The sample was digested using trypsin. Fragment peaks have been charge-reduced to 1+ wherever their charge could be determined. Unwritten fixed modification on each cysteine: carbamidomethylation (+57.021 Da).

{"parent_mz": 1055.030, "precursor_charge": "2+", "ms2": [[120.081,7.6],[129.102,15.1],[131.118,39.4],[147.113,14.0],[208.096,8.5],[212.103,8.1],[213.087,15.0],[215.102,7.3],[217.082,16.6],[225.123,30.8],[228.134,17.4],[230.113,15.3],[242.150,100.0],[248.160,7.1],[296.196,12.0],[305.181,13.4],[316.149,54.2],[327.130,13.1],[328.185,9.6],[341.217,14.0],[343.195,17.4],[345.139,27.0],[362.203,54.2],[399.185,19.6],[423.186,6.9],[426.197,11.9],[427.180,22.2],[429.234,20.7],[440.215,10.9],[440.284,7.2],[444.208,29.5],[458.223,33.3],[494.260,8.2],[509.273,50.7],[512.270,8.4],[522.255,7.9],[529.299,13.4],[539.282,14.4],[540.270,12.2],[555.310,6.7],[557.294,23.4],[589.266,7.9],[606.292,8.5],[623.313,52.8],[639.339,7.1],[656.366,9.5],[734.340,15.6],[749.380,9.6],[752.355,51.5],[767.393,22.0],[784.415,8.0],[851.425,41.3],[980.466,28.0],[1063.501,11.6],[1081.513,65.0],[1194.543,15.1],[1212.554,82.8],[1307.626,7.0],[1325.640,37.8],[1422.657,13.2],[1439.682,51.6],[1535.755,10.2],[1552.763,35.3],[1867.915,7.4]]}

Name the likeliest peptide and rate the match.
IQTDVLNLMTEVENFGGTK
Certainty: confident
Competing matches: nothing close

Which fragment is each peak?
147.113	y1
248.160	y2
305.181	y3
362.203	y4
509.273	y5
623.313	y6
752.355	y7
851.425	y8
980.466	y9
1081.513	y10
1212.554	y11
1325.640	y12
1439.682	y13
1552.763	y14
1867.915	y17
242.150	b2
343.195	b3
458.223	b4
557.294	b5
784.415	b7
129.102	y1-H2O
606.292	y6-NH3
734.340	y7-H2O
1063.501	y10-H2O
1194.543	y11-H2O
1307.626	y12-H2O
1422.657	y13-NH3
225.123	b2-NH3
440.215	b4-H2O
539.282	b5-H2O
540.270	b5-NH3
767.393	b7-NH3
529.299	a5
212.103	internal QT-H2O
215.102	internal DV
217.082	internal TD
228.134	internal LN
230.113	internal QT
316.149	internal TDV
327.130	internal QTD-H2O
328.185	internal DVL
341.217	internal LNL
345.139	internal QTD
429.234	internal TDVL
440.284	internal VLNL
444.208	internal QTDV
120.081	immonium F